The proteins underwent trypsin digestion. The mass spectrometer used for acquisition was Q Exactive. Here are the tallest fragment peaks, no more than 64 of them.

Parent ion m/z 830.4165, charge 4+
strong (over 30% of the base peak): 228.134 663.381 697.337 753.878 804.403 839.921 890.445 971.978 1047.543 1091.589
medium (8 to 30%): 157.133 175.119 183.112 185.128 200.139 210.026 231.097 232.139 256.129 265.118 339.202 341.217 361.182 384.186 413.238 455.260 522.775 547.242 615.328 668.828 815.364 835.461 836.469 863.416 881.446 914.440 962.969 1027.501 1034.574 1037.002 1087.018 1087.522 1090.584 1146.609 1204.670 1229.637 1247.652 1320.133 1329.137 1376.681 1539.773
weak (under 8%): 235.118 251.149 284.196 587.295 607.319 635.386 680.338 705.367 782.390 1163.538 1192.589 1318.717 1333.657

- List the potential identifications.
  LAVELHPTGEVTEYTATIGYEIVREGEEGR (0.99)

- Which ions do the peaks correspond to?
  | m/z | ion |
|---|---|
| 175.119 | y1 +R |
| 232.139 | y2 +G |
| 361.182 | y3 +E |
| 547.242 | y5 +GE |
| 522.775 | y9^2 |
| 587.295 | y10^2 +E |
| 668.828 | y11^2 +Y |
| 697.337 | y12^2 +G |
| 753.878 | y13^2 +I |
| 804.403 | y14^2 +T |
| 839.921 | y15^2 +A |
| 890.445 | y16^2 +T |
| 971.978 | y17^2 +Y |
| 1087.018 | y19^2 +TE |
| 185.128 | b2 +LA |
| 284.196 | b3 +V |
| 413.238 | b4 +E |
| 663.381 | b6 +LH |
| 1047.543 | b10 |
| 1146.609 | b11 +V |
| 1247.652 | b12 +T |
| 1539.773 | b14 +EY |
| 265.118 | y5-H2O^2 |
| 815.364 | y7-NH3 |
| 881.446 | y16-H2O^2 |
| 962.969 | y17-H2O^2 |
| 1320.133 | y24-NH3^2 |
| 1229.637 | b12-H2O |
| 615.328 | b12-H2O^2 |
| 157.133 | a2 |
| 635.386 | a6 |
| 231.097 | internal TE |
| 235.118 | internal HP |
| 251.149 | internal LH |
| 256.129 | internal PTG |
| 1087.522 | y19^2 13C |

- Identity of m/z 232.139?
  The peak at m/z 232.139 comes from y2, that is, the last 2 residues (GR), charge 1+.

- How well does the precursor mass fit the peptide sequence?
  The theoretical value, m/z 830.4177, yields a relative error of -1.4 ppm.

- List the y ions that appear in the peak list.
  y1, y2, y3, y5, y9, y10, y11, y12, y13, y14, y15, y16, y17 and y19.

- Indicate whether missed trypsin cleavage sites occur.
  Yes, 1; the enzyme did not cut after R24.